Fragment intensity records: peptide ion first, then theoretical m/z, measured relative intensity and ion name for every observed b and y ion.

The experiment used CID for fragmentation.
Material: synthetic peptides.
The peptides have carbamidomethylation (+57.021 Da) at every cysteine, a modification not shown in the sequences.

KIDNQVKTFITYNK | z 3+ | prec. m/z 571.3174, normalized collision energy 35
(236.132) 0.21 = b4^2
(242.186) 1.94 = b2
(261.156) 8.66 = y2
(263.137) 0.22 = y4^2
(300.161) 0.47 = b5^2
(319.679) 1.21 = y5^2
(349.695) 0.36 = b6^2
(357.213) 8.51 = b3
(393.213) 2.41 = y6^2
(413.743) 1.79 = b7^2
(424.219) 13.71 = y3
(443.737) 6.13 = y7^2
(464.267) 12.40 = b8^2
(471.256) 3.69 = b4
(507.785) 10.15 = y8^2
(525.267) 31.59 = y4
(537.801) 6.27 = b9^2
(557.319) 4.05 = y9^2
(594.343) 7.17 = b10^2
(599.315) 7.35 = b5
(621.348) 3.34 = y10^2
(638.351) 42.99 = y5
(644.867) 6.40 = b11^2
(678.370) 48.39 = y11^2
(698.383) 37.60 = b6
(726.398) 11.71 = b12^2
(735.883) 100.00 = y12^2
(785.419) 38.96 = y6
(792.425) 93.21 = y13^2
(826.478) 30.47 = b7
(886.467) 52.78 = y7
(927.526) 1.41 = b8
(1014.562) 13.70 = y8
(1074.594) 0.76 = b9
(1113.630) 2.10 = y9
(1187.678) 1.11 = b10
(1288.726) 0.16 = b11
(1355.732) 0.13 = y11

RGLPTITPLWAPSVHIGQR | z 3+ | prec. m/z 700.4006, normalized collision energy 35
(214.130) 0.40 = b2
(237.145) 0.53 = y4^2
(263.161) 0.49 = b5^2
(303.178) 1.56 = y2
(305.675) 3.03 = y5^2
(327.214) 1.59 = b3
(355.209) 2.83 = y6^2
(360.199) 7.94 = y3
(370.227) 2.57 = b7^2
(398.725) 2.63 = y7^2
(418.753) 4.63 = b8^2
(424.267) 1.80 = b4
(447.251) 45.87 = y8^2
(473.283) 11.14 = y4
(475.295) 5.14 = b9^2
(482.770) 12.46 = y9^2
(525.314) 5.94 = b5
(568.335) 20.59 = b10^2
(575.809) 13.44 = y10^2
(603.853) 28.81 = b11^2
(610.342) 24.34 = y5
(632.352) 4.57 = y11^2
(638.398) 14.18 = b6
(652.380) 8.22 = b12^2
(680.878) 21.52 = y12^2
(709.410) 5.65 = y6
(731.402) 5.45 = y13^2
(739.446) 31.05 = b7
(745.430) 3.51 = b14^2
(796.442) 9.41 = y7
(813.959) 19.01 = b15^2
(836.499) 3.16 = b8
(838.468) 6.29 = y15^2
(870.501) 19.87 = b16^2
(886.994) 6.72 = y16^2
(893.495) 100.00 = y8
(899.012) 12.03 = b17^2
(943.536) 5.05 = y17^2
(949.583) 51.86 = b9
(963.041) 10.63 = b18^2
(964.532) 25.88 = y9
(1135.662) 9.52 = b10
(1150.612) 8.13 = y10
(1206.699) 23.43 = b11
(1263.696) 1.03 = y11
(1303.752) 0.22 = b12
(1360.748) 2.06 = y12
(1390.784) 0.28 = b13
(1461.796) 0.17 = y13
(1489.853) 1.64 = b14
(1626.911) 0.10 = b15
(1675.928) 0.06 = y15

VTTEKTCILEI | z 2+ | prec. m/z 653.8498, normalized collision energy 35
(201.123) 3.04 = b2
(261.145) 12.59 = y2
(280.158) 0.76 = b5^2
(302.171) 0.30 = b3
(374.229) 10.39 = y3
(431.214) 4.64 = b4
(467.239) 3.02 = b8^2
(487.313) 3.10 = y4
(503.268) 3.69 = y8^2
(523.781) 12.98 = b9^2
(553.792) 12.02 = y9^2
(559.309) 9.22 = b5
(588.302) 100.00 = b10^2
(604.316) 4.50 = y10^2
(647.343) 0.18 = y5
(660.356) 3.20 = b6
(748.391) 4.53 = y6
(820.387) 5.02 = b7
(876.486) 6.51 = y7
(933.471) 32.40 = b8
(1005.529) 3.52 = y8
(1046.555) 51.07 = b9
(1106.576) 15.99 = y9
(1175.598) 7.26 = b10
(1207.624) 0.70 = y10

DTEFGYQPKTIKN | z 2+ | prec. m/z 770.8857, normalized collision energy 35
(217.082) 0.45 = b2
(261.156) 9.69 = y2
(346.124) 8.01 = b3
(350.721) 0.21 = y6^2
(374.240) 4.83 = y3
(414.751) 0.89 = y7^2
(475.287) 13.89 = y4
(493.193) 5.46 = b4
(496.282) 6.99 = y8^2
(524.793) 2.92 = y9^2
(550.214) 11.10 = b5
(584.269) 2.10 = b10^2
(598.327) 44.70 = y10^2
(603.382) 3.79 = y5
(640.812) 2.48 = b11^2
(662.848) 12.02 = y11^2
(700.435) 100.00 = y6
(704.859) 18.75 = b12^2
(713.278) 61.67 = b6
(713.372) 61.67 = y12^2
(828.494) 10.53 = y7
(841.336) 22.68 = b7
(938.389) 1.59 = b8
(991.557) 16.47 = y8
(1048.579) 47.56 = y9
(1066.484) 2.90 = b9
(1167.532) 15.37 = b10
(1195.647) 15.44 = y10
(1280.616) 56.15 = b11
(1324.690) 1.37 = y11
(1408.711) 1.60 = b12

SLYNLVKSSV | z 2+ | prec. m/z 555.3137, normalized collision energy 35
(201.123) 13.18 = b2
(205.118) 4.86 = y2
(260.160) 0.07 = y5^2
(292.150) 13.44 = y3
(364.187) 11.40 = b3
(373.724) 0.27 = y7^2
(409.742) 2.75 = b7^2
(420.245) 69.19 = y4
(453.258) 3.25 = b8^2
(455.256) 54.83 = y8^2
(478.230) 7.57 = b4
(496.774) 10.53 = b9^2
(511.798) 2.47 = y9^2
(519.314) 100.00 = y5
(591.314) 41.31 = b5
(632.398) 24.50 = y6
(690.382) 46.22 = b6
(746.441) 43.68 = y7
(818.477) 15.16 = b7
(905.509) 15.47 = b8
(909.504) 51.12 = y8
(992.541) 29.71 = b9
(1022.588) 0.13 = y9

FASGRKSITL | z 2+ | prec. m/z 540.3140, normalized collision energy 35
(219.113) 39.89 = b2
(233.150) 41.55 = y2
(260.137) 0.95 = b5^2
(306.145) 6.63 = b3
(324.185) 1.17 = b6^2
(346.234) 2.84 = y3
(359.235) 1.54 = y6^2
(363.166) 0.87 = b4
(367.701) 5.53 = b7^2
(387.745) 5.43 = y7^2
(424.243) 15.20 = b8^2
(431.261) 100.00 = y8^2
(433.266) 3.12 = y4
(466.780) 60.16 = y9^2
(474.767) 59.23 = b9^2
(519.267) 7.73 = b5
(561.361) 5.04 = y5
(647.362) 23.03 = b6
(717.462) 4.91 = y6
(734.394) 12.10 = b7
(774.483) 12.15 = y7
(847.478) 67.48 = b8
(861.515) 61.82 = y8
(932.552) 5.76 = y9
(948.526) 2.66 = b9

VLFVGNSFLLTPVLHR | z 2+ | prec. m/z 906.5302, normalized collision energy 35
(312.178) 5.42 = y2
(360.228) 7.27 = b3
(425.262) 8.72 = y3
(459.297) 2.20 = b4
(516.318) 3.16 = b5
(524.330) 3.36 = y4
(548.337) 1.30 = y9^2
(591.853) 1.77 = y10^2
(621.383) 100.00 = y5
(630.361) 3.86 = b6
(677.385) 9.79 = y12^2
(717.393) 7.76 = b7
(722.431) 97.36 = y6
(726.920) 19.37 = y13^2
(819.474) 6.18 = b15^2
(835.515) 49.58 = y7
(856.996) 4.85 = y15^2
(864.461) 11.48 = b8
(948.599) 40.14 = y8
(977.545) 9.86 = b9
(1090.630) 17.05 = b10
(1095.667) 31.08 = y9
(1182.699) 19.01 = y10
(1191.677) 13.71 = b11
(1296.742) 13.42 = y11
(1353.764) 32.50 = y12
(1387.798) 3.67 = b13
(1452.832) 5.14 = y13
(1500.882) 1.28 = b14
(1637.941) 7.25 = b15